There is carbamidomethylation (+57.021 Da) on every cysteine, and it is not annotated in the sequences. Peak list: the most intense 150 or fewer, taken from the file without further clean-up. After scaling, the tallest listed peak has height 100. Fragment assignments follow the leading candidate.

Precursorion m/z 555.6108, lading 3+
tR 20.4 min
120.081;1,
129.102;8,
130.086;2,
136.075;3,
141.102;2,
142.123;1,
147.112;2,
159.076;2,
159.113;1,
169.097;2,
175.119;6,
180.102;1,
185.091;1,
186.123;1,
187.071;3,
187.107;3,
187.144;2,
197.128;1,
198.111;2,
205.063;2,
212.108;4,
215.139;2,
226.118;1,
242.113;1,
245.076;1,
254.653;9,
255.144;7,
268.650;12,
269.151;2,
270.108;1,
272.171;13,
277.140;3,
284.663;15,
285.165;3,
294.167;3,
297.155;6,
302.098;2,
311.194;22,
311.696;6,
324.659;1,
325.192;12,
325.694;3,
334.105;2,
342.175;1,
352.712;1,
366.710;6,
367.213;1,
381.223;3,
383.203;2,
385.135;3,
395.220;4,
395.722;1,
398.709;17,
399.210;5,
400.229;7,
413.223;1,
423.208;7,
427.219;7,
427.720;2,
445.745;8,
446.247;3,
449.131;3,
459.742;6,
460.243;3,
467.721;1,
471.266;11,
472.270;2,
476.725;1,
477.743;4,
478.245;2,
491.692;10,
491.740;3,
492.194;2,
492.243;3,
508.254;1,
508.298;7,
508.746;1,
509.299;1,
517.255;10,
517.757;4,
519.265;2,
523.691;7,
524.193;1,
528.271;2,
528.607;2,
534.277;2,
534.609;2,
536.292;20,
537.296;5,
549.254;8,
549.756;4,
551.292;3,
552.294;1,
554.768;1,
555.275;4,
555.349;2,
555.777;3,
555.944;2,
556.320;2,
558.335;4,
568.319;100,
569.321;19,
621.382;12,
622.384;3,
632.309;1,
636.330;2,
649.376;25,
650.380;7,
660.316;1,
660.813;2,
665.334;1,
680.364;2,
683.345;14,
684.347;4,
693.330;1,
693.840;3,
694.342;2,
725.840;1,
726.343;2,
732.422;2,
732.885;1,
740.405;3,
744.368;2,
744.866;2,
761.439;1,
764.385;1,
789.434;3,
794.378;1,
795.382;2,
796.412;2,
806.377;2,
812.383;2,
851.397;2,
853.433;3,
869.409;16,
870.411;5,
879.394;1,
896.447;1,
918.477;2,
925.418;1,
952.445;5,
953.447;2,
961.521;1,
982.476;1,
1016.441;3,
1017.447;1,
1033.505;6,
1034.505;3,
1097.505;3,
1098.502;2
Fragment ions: 568.319 y5; 649.376 b5; 536.292 b4; 569.321 y5 M+1; 398.709 b6++; 869.409 y8; 284.663 y5++; 683.345 y6; 272.171 y2; 325.192 b5++; 268.650 b4++; 621.382 a5; 471.266 y4; 549.254 b9++; 255.144 y2-NH3; 508.298 a4; 650.380 b5 M+1; 400.229 y3; 423.208 b3; 427.219 b7++; 297.155 internal PAQ; 175.119 y1; 1033.505 b9-CH4SO; 952.445 y9-CH4SO; 399.210 b6++ M+1; 537.296 b4 M+1; 870.411 y8 M+1; 684.347 y6 M+1; 212.108 b3++; 549.756 b9++ M+1; 853.433 b7; 551.292 y5-NH3; 294.167 b2; 325.694 b5++ M+1; 1016.441 y9; 622.384 a5 M+1; 285.165 y5++ M+1; 1097.505 b9; 491.740 b8++; 277.140 b2-NH3; 789.434 b7-CH4SO; 1034.505 b9-CH4SO M+1; 492.243 b8++ M+1; 449.131 internal M[Oxidation]GED; 187.071 internal GE; 334.105 internal M[Oxidation]GE; 205.063 internal M[Oxidation]G; 472.270 y4 M+1; 812.383 y7; 534.277 precursor-CH4SO+++; 918.477 b8-CH4SO; 953.447 y9-CH4SO M+1; 169.097 internal PA; 796.412 b6; 519.265 b4-NH3; 427.720 b7++ M+1; 302.098 internal GED; 141.102 internal PA-CO; 383.203 y3-NH3; 159.076 internal GE-CO; 851.397 y8-H2O; 534.609 precursor-CH4SO+++ M+1; 1098.502 b9 M+1; 269.151 b4++ M+1; 764.385 y13++; 794.378 y7-H2O; 982.476 b8; 552.294 y5-NH3 M+1; 245.076 internal ED; 342.175 y6++; 1017.447 y9 M+1; 226.118 internal QP; 665.334 y6-H2O; 509.299 a4 M+1
Candidate sequences:
- HRELIM[Oxidation]GEDPAQPR, firm
Theoretical neutral mass: 1663.8100 Da; Error: +0.3 ppm; Protein: Chromodomain-helicase-DNA-binding protein 3 (CHD3, Q12873); Location: 683-696; Neutral mass: 1663.811 Da

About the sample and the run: Origin (species): Homo sapiens. Sample conditions: clinical group: histologically normal; time: fetal; material: heart; extract: basic reversed-phase peptide fractionation; method: basic reversed-phase fractionation, LTQ Orbitrap Elite; fraction: 13. Proteins were cut into peptides with trypsin. Spectra were acquired by HCD fragmentation.